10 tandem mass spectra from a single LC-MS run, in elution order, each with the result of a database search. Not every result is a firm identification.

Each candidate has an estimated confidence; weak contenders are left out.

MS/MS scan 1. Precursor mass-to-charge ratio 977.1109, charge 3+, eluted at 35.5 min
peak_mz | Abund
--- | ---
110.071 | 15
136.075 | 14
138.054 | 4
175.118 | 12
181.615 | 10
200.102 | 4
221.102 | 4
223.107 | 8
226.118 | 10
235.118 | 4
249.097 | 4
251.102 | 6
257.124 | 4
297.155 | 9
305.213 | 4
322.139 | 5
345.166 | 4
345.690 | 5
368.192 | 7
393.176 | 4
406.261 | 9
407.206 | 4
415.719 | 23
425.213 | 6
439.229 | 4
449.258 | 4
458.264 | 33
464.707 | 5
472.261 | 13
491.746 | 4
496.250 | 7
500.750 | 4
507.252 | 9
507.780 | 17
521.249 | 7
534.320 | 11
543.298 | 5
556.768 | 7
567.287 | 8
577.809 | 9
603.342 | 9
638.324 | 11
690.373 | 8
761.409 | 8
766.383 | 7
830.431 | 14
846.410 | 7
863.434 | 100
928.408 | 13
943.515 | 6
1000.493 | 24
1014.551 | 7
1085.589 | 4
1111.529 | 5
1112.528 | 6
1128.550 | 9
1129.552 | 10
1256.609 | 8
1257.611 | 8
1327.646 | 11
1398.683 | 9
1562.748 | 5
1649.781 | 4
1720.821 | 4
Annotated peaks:
y1 +R	175.118
y3 +SY	425.213
y4 +A	496.250
y5 +A	567.287
y6 +A	638.324
y7 +Q	766.383
y8 +P	863.434
y9 +H	1000.493
y9(2+)	500.750
y10 +Q	1128.550
y11 +Q	1256.609
y12 +A	1327.646
y13 +A	1398.683
b1 +[TMTpro]-T	406.261
b2 +Q	534.320
y3-H2O	407.206
y8-NH3	846.410
y9-H2O(2+)	491.746
y10-NH3	1111.529
b3-H3PO4	603.342
b4-H3PO4	690.373
b5-H3PO4	761.409
b6-H3PO4	928.408
b8-H3PO4	1112.528
int. AQ	200.102
int. SY-CO	223.107
int. PQ	226.118
int. HP	235.118
int. SY	251.102
int. QQ	257.124
int. PQA	297.155
int. ASY	322.139
int. PQAA	368.192
int. AASY	393.176
int. PQAAA	439.229
immonium H	110.071
immonium Y	136.075
cleaved tag	305.213
y10+i	1129.552
y11+i	1257.611
Rank 1: [TMTpro]-TQS[Phospho]SAS[Phospho]LAASYAAQQHPQAAASYR (confidence 60%) / [TMTpro]-TQSS[Phospho]AS[Phospho]LAASYAAQQHPQAAASYR (confidence 35%)
Positional isomers that this scan does not fully resolve.

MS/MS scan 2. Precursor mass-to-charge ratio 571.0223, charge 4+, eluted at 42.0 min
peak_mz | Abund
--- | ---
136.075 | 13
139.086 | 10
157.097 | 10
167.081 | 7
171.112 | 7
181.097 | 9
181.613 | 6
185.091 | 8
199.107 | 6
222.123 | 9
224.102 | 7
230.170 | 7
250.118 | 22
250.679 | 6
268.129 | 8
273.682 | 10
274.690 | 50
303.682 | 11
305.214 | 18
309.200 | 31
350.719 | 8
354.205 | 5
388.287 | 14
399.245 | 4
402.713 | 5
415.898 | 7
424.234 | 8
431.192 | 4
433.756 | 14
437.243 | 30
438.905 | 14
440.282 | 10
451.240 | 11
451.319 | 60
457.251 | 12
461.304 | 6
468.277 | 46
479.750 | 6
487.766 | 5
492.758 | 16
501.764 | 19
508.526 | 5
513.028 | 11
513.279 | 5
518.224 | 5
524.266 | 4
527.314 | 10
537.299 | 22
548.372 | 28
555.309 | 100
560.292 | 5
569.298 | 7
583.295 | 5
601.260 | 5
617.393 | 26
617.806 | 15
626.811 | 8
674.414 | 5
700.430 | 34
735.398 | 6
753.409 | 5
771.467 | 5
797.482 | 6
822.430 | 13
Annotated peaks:
y1 +K[TMTpro]	451.319
y2 +P	548.372
y2(2+)	274.690
b1 +[TMTpro]-Y	468.277
b2 +S	555.309
b4 +PT	753.409
y3-H3PO4	617.393
y3-H3PO4(2+)	309.200
b2-H2O	537.299
b4-H2O	735.398
b5-H2O	822.430
a1	440.282
a2	527.314
int. SP-CO	157.097
int. SP-H2O	167.081
int. PT-CO	171.112
int. PT-H2O	181.097
int. SP	185.091
int. PT	199.107
immonium Y	136.075
cleaved tag	305.214
Rank 1: [TMTpro]-YSPTSPTYS[Phospho]PTS[Phospho]PK[TMTpro] (confidence 35%) / [TMTpro]-YSPTS[Phospho]PTYSPTS[Phospho]PK[TMTpro] (confidence 35%) / [TMTpro]-YSPTSPTYSPT[Phospho]S[Phospho]PK[TMTpro] (confidence 5%) / [TMTpro]-YSPTSPT[Phospho]YSPTS[Phospho]PK[TMTpro] (confidence 5%)
Positional isomers that this scan does not fully resolve.

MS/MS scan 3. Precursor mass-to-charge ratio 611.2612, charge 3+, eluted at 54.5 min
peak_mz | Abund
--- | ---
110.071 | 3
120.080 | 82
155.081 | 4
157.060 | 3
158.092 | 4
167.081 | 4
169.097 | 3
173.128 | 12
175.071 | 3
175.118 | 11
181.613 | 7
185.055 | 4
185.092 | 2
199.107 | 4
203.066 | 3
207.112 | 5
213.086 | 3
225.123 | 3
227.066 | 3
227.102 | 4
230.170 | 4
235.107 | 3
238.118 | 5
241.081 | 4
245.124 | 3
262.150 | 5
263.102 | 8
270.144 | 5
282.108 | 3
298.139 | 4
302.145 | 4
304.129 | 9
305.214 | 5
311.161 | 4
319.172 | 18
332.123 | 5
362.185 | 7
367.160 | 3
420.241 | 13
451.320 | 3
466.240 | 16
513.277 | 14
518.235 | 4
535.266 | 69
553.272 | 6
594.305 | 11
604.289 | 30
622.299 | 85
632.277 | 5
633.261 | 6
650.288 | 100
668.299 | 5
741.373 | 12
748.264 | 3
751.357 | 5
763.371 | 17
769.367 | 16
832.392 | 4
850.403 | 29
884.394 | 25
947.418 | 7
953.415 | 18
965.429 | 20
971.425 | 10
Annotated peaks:
y1 +R	175.118
y2 +S	262.150
y3 +G	319.172
y4 +F	466.240
y6 +DS[Phospho]	748.264
b1 +[TMTpro]-D	420.241
b2 +D	535.266
b3 +S	622.299
b4 +F	769.367
b5 +D	884.394
b6 +S	971.425
y1-NH3	158.092
y2-NH3	245.124
y3-NH3	302.145
y6-H3PO4	650.288
y7-H3PO4	763.371
y8-H3PO4	850.403
y9-H3PO4	965.429
b3-H2O	604.289
b4-H2O	751.357
b6-H2O	953.415
a3	594.305
a4	741.373
int. DS-CO	175.071
int. DS-H2O	185.055
int. DS	203.066
int. SF-CO	207.112
int. SF	235.107
int. FD	263.102
immonium F	120.080
cleaved tag	305.214
Rank 1: [TMTpro]-DDSFDSLDS[Phospho]FGSR (confidence 95%) / [TMTpro]-DDSFDS[Phospho]LDSFGSR (confidence 5%)
Positional isomers that this scan does not fully resolve.
Modified residues: a TMTpro tag on the N-terminus and phosphorylation on S9 | Error: -0.9 ppm

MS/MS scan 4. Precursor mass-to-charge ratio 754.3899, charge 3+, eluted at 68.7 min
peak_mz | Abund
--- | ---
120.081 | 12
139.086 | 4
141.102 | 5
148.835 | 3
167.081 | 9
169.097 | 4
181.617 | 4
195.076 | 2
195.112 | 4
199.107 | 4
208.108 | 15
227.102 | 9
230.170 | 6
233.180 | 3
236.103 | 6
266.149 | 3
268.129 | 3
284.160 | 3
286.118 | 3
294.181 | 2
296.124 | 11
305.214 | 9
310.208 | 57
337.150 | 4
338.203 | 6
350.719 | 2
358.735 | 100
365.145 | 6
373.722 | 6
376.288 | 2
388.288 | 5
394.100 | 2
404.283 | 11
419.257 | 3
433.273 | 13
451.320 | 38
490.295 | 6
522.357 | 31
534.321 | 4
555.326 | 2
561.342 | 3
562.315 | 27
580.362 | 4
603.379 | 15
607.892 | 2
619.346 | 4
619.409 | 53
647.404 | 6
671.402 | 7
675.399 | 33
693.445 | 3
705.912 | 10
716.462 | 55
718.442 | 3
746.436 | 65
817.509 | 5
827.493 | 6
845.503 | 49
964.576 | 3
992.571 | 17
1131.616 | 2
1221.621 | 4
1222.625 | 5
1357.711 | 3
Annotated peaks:
y1 +K[TMTpro]	451.320
y2 +A	522.357
y3 +P	619.409
y3(2+)	310.208
y4 +P	716.462
y4(2+)	358.735
b1 +[TMTpro]-Q	433.273
b2 +E	562.315
b3 +L	675.399
b4 +A	746.436
b5 +V	845.503
b6 +F	992.571
b5-H2O	827.493
b8-H3PO4	1221.621
a2	534.321
a3	647.404
a4	718.442
a5	817.509
a6	964.576
int. PA-CO	141.102
int. PA	169.097
int. PP	195.112
int. PE-CO	199.107
int. PE	227.102
int. PPA	266.149
int. S[Phospho]PE	394.100
immonium F	120.081
cleaved tag	305.214
b8-H3PO4+i	1222.625
Rank 1: [TMTpro]-QELAVFC[Carbamidomethyl]S[Phospho]PEPPAK[TMTpro] (confidence 99%)
Modified residues: a TMTpro tag on the N-terminus, carbamidomethylation on C7, phosphorylation on S8 and a TMTpro tag on K14 | Error: +0.8 ppm

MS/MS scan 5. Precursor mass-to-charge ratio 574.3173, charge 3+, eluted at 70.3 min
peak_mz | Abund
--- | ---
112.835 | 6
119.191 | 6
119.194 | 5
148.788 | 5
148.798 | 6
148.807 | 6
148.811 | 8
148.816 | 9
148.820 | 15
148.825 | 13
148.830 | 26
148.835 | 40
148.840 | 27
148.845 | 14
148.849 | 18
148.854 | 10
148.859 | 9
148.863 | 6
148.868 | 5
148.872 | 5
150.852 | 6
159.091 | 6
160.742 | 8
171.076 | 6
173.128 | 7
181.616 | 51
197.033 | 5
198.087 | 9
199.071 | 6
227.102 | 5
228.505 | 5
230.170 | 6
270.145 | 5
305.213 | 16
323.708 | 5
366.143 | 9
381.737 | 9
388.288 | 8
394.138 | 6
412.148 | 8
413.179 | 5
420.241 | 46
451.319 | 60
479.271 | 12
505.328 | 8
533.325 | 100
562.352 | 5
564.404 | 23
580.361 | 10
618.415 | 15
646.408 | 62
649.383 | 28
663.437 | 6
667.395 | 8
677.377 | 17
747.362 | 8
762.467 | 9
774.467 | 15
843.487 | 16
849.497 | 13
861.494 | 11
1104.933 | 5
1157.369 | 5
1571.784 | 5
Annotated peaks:
y1 +K[TMTpro]	451.319
y2 +E	580.361
y3 +S[Phospho]	747.362
b1 +[TMTpro]-D	420.241
b2 +L	533.325
b3 +L	646.408
b4 +Q	774.467
b5 +S	861.494
y2-H2O	562.352
y3-H3PO4	649.383
y4-H3PO4	762.467
y4-H3PO4(2+)	381.737
y5-H3PO4	849.497
b5-H2O	843.487
a2	505.328
a3	618.415
cleaved tag	305.213
Rank 1: [TMTpro]-DLLQSLS[Phospho]EK[TMTpro] (confidence 99%)
Modified residues: a TMTpro tag on the N-terminus, phosphorylation on S7 and a TMTpro tag on K9 | Error: -0.3 ppm

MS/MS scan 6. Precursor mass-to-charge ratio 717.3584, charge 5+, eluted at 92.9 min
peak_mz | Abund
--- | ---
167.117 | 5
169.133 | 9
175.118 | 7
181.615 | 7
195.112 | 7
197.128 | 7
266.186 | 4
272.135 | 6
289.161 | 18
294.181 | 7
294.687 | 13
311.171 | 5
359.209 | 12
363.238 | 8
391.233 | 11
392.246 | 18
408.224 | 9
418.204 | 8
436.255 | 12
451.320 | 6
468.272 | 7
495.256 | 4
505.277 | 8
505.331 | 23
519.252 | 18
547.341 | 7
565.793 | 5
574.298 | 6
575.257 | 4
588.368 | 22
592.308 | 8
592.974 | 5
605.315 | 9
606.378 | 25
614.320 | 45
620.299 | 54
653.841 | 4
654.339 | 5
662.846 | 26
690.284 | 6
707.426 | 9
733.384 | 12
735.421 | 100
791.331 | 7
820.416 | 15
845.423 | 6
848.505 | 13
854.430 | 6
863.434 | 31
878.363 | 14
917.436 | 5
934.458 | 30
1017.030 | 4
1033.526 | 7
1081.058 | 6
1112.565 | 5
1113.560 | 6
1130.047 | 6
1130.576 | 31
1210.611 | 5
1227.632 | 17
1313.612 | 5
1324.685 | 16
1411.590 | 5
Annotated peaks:
y1 +R	175.118
y2 +N	289.161
y3 +E	418.204
y4 +T	519.252
y5 +T	620.299
y6 +L	733.384
y7 +S	820.416
y8 +N	934.458
y9 +V	1033.526
y10 +P	1130.576
y10(2+)	565.793
y11 +P	1227.632
y11(2+)	614.320
y12 +P	1324.685
y12(2+)	662.846
b1 +[TMTpro]-S	392.246
b2 +L	505.331
b3 +T	606.378
b4 +E	735.421
b5 +I	848.505
b17(2+)	1130.047
y2-NH3	272.135
y8-NH3	917.436
y10-H2O	1112.565
y10-NH3	1113.560
y11-NH3	1210.611
y11-H2O(2+)	605.315
y12-H2O(2+)	653.841
y12-NH3(2+)	654.339
b3-H2O	588.368
b13-H3PO4(2+)	863.434
b16-H3PO4(2+)	1017.030
b17-H3PO4(2+)	1081.058
a4	707.426
int. PP-CO	167.117
int. PV-CO	169.133
int. PP	195.112
int. PV	197.128
int. PPV	294.181
int. PVN	311.171
int. PPPV	391.233
int. PPVN	408.224
int. PPLQ	436.255
int. PPVNS	495.256
int. PPPVN	505.277
int. PPPVNS	592.308
Rank 1: [TMTpro]-SLTEISTDFDRSS[Phospho]PPLQPPPVNSLTTENR (confidence 55%) / [TMTpro]-SLTEIST[Phospho]DFDRSSPPLQPPPVNSLTTENR (confidence 20%) / [TMTpro]-SLTEISTDFDRS[Phospho]SPPLQPPPVNSLTTENR (confidence 10%) / [TMTpro]-SLTEIS[Phospho]TDFDRSSPPLQPPPVNSLTTENR (confidence 10%)
Positional isomers that this scan does not fully resolve.

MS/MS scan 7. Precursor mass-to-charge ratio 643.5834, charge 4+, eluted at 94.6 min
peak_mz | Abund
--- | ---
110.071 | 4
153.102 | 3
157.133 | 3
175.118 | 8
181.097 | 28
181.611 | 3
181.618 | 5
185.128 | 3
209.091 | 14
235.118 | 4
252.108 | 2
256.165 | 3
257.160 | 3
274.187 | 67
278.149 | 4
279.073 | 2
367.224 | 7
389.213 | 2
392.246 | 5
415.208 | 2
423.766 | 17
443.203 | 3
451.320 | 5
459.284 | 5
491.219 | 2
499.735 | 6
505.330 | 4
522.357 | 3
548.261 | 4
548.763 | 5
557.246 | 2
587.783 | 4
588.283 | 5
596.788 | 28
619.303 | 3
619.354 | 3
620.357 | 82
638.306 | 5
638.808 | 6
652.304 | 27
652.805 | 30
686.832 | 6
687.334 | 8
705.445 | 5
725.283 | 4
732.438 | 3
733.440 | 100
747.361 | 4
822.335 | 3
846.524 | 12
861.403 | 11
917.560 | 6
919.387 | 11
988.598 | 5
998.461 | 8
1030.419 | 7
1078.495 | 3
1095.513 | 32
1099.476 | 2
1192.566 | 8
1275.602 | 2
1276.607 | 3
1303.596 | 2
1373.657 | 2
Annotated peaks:
y1 +R	175.118
y2 +V	274.187
y3 +D	389.213
y5 +TE	619.303
y6 +Q	747.361
y7 +N	861.403
y8 +H	998.461
y8(2+)	499.735
y9 +P	1095.513
y9(2+)	548.261
y10 +P	1192.566
y10(2+)	596.788
b1 +[TMTpro]-S	392.246
b2 +L	505.330
b3 +D	620.357
b4 +L	733.440
b5 +L	846.524
b6 +A	917.560
b7 +A	988.598
y2-NH3	257.160
y8-NH3(2+)	491.219
y9-NH3	1078.495
y10-H2O(2+)	587.783
y11-H3PO4	1275.602
y11-H3PO4(2+)	638.306
y12-H3PO4(2+)	686.832
a4	705.445
int. LA-CO	157.133
int. LA	185.128
int. PH	235.118
int. HN	252.108
int. LAA	256.165
int. PT[Phospho]	279.073
immonium H	110.071
y9(2+)+i	548.763
y10-H2O(2+)+i	588.283
y11-H3PO4(2+)+i	638.808
y12-H3PO4(2+)+i	687.334
y11-H3PO4+i	1276.607
Rank 1: [TMTpro]-SLDLLAALPT[Phospho]PPHNQTEDVR (confidence 99%)
Modified residues: a TMTpro tag on the N-terminus and phosphorylation on T10 | Error: -0.8 ppm

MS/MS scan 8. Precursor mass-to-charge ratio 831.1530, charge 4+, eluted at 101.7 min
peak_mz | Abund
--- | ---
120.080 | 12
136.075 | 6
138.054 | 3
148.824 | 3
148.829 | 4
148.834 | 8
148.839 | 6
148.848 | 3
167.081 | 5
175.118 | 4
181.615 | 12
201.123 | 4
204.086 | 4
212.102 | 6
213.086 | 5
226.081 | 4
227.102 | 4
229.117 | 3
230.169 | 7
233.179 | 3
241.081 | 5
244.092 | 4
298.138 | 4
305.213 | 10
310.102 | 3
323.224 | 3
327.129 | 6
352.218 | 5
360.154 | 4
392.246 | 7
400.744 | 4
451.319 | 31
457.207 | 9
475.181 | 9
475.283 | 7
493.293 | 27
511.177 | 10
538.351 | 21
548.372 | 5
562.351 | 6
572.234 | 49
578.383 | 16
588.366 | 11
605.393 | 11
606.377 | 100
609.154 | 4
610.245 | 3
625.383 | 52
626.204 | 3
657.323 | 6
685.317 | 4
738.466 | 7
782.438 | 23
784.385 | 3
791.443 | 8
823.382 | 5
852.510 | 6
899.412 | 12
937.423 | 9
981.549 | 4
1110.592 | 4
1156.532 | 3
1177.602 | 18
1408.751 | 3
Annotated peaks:
y1 +K[TMTpro]	451.319
y2 +S	538.351
y3 +S	625.383
y4 +I	738.466
y5 +N	852.510
y6 +E	981.549
y7 +E	1110.592
b1 +[TMTpro]-S	392.246
b2 +T	493.293
b3 +L	606.377
b8	1177.602
b2-H2O	475.283
b3-H2O	588.366
a3	578.383
int. IS	201.123
int. PN	212.102
int. DP	213.086
int. EN-H2O	226.081
int. DI	229.117
int. EN	244.092
int. DPN	327.129
int. PFD	360.154
int. PPFD	457.207
int. PFDD	475.181
int. PPFDD	572.234
int. PNDS[Phospho]D	609.154
int. PPFDDI	685.317
immonium F	120.080
cleaved tag	305.213
Rank 1: [TMTpro]-STLPPFDDIVDPNDS[Phospho]DVEENISSK[TMTpro] (confidence 90%)
Modified residues: a TMTpro tag on the N-terminus, phosphorylation on S15 and a TMTpro tag on K24 | Error: -0.2 ppm

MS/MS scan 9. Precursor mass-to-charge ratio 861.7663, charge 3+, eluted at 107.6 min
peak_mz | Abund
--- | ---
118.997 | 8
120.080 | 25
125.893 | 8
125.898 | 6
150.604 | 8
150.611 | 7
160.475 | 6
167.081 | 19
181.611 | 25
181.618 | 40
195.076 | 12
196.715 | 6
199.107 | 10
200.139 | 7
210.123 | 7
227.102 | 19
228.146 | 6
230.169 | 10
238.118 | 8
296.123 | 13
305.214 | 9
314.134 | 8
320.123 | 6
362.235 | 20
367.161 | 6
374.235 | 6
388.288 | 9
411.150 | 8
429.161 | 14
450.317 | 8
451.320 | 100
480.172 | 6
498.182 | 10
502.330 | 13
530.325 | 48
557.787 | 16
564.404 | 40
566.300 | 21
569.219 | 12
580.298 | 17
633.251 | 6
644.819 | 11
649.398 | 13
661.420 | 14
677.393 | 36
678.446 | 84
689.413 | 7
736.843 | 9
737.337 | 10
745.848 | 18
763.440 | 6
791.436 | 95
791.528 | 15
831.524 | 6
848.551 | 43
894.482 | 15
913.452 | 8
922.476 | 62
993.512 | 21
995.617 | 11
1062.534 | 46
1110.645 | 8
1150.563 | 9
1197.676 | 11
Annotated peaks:
y1 +K[TMTpro]	451.320
y2 +L	564.404
y3 +N	678.446
y4 +I	791.528
y5 +G	848.551
y6 +F	995.617
y7 +D	1110.645
y8 +S	1197.676
b1 +[TMTpro]-G	362.235
b3 +PA	530.325
b4 +F	677.393
b5 +N	791.436
b6 +M	922.476
b7 +A	993.512
y3-NH3	661.420
y5-NH3	831.524
b8-H3PO4	1062.534
a3	502.330
a4	649.398
a5	763.440
a6	894.482
int. PE-CO	199.107
int. PE	227.102
int. PES-H2O	296.123
int. PES	314.134
int. DFG	320.123
int. PESD	429.161
int. PESDFG	633.251
immonium F	120.080
cleaved tag	305.214
Rank 1: [TMTpro]-GPAFNMAS[Phospho]PESDFGINLK[TMTpro] (confidence 99%)
Modified residues: a TMTpro tag on the N-terminus, phosphorylation on S8 and a TMTpro tag on K18 | Error: +1.3 ppm

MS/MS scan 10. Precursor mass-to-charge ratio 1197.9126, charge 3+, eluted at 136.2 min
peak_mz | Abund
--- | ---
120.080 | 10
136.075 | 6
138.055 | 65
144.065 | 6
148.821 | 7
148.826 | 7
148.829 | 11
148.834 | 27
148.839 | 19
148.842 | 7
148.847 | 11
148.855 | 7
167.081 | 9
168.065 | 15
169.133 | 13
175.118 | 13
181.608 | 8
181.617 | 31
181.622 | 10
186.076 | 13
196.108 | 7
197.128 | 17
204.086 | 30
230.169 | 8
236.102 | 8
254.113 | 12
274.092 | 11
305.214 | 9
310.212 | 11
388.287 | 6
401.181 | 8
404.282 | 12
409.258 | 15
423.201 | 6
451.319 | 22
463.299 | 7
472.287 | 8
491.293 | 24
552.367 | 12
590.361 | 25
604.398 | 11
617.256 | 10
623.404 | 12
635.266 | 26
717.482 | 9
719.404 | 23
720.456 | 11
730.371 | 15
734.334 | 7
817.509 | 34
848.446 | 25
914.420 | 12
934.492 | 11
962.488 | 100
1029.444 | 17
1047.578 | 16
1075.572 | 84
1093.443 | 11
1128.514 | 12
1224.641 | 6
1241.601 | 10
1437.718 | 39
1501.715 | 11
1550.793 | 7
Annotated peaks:
y1 +R	175.118
y3 +M[Oxidation]T	423.201
b1 +[TMTpro]-W	491.293
b2 +V	590.361
b3 +E	719.404
b4 +E	848.446
b5 +N	962.488
b6 +I	1075.572
y4-CH4SO	472.287
y6-CH4SO	730.371
y9-H3PO4	1093.443
y13-H3PO4	1501.715
a1	463.299
a5	934.492
a6	1047.578
int. LPV	310.212
int. PSSFTD	635.266
immonium F	120.080
cleaved tag	305.214
Rank 1: [TMTpro]-WVEENIPSSFTDVALPVLVDS[Phospho]DEEIM[Oxidation]TR (confidence 85%)
Modified residues: a TMTpro tag on the N-terminus, phosphorylation on S21 and oxidation on M26 | Error: +2.7 ppm

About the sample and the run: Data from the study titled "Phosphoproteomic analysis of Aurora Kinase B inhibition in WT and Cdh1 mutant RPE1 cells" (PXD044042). Biological source: Homo sapiens. Peptides were produced with trypsin as the protease. The spectra come from Orbitrap Eclipse, and fragmentation was by HCD.